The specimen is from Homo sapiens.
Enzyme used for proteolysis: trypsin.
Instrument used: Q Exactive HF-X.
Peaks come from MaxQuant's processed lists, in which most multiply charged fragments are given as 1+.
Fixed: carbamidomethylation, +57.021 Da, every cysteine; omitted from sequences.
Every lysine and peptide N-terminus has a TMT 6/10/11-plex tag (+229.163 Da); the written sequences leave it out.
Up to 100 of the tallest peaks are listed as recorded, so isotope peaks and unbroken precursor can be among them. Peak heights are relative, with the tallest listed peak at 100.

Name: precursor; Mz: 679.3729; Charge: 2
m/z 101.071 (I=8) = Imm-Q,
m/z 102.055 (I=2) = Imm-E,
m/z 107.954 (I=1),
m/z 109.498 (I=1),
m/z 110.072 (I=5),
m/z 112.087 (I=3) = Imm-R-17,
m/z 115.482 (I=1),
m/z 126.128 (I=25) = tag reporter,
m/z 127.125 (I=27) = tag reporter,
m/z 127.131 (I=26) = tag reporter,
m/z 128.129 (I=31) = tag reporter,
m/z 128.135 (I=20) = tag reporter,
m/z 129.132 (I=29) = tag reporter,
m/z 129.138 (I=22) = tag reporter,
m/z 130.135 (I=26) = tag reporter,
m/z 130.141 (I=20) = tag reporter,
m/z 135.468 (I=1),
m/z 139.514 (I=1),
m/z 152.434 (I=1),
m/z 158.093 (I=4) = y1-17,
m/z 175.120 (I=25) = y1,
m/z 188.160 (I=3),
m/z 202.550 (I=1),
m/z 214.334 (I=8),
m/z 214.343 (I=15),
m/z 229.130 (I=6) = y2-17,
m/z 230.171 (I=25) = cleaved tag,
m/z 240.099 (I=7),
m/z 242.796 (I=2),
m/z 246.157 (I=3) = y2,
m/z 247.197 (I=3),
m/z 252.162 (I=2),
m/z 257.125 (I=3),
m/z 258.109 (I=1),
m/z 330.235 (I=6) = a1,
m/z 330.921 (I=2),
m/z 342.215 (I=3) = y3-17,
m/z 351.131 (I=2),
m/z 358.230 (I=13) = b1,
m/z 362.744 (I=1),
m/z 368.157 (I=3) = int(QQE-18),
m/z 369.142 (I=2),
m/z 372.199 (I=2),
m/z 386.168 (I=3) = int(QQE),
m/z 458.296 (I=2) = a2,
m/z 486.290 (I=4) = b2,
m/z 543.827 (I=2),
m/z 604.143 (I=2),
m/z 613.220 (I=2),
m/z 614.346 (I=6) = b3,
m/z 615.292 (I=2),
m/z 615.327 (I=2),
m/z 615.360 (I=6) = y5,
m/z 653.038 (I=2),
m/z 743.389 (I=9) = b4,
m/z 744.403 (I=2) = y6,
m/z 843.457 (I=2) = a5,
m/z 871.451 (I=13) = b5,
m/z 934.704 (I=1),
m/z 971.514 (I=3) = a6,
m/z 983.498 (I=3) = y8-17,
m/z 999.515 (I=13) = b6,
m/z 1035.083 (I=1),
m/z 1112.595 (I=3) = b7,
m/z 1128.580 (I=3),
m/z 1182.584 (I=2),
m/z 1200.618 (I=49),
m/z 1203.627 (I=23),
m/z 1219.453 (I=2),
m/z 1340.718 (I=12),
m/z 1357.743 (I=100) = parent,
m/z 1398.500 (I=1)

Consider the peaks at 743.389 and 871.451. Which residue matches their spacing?
The gap equals 128.062 and corresponds to glutamine (Q), which has a residue mass of 128.059.

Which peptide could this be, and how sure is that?
1. QQQEQQLAR (prob. 0.99)

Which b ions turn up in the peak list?
b1, b2, b3, b4, b5, b6 and b7.